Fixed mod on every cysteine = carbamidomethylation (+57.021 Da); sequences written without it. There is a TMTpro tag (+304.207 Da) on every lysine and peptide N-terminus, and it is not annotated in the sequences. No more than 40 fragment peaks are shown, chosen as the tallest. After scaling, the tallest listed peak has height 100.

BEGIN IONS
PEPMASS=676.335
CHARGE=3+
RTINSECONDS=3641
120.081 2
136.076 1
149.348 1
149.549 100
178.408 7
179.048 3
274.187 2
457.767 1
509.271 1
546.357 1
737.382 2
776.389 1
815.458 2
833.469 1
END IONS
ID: AAVEGTVEAGATVESTAC
Certainty: weak
Neutral mass: 2025.983 Da
Fragment ions: y1+ = 179.048, b3+ = 546.357, b6+ = 833.469, b6-H2O+ = 815.458

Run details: Species sampled: Homo sapiens. Recorded for this sample: strain: HCT116; material: cell lysate; extract: soluble fraction after 48-58 °C heat gradient; multiplexed treatments: water control, O-acetyl-ADP-ribose, ADP-ribose, nicotinamide, NAD, AMP (1 mM each). The digest was prepared with trypsin. The fragmentation method was HCD, and the measurements were made on Orbitrap Fusion Lumos.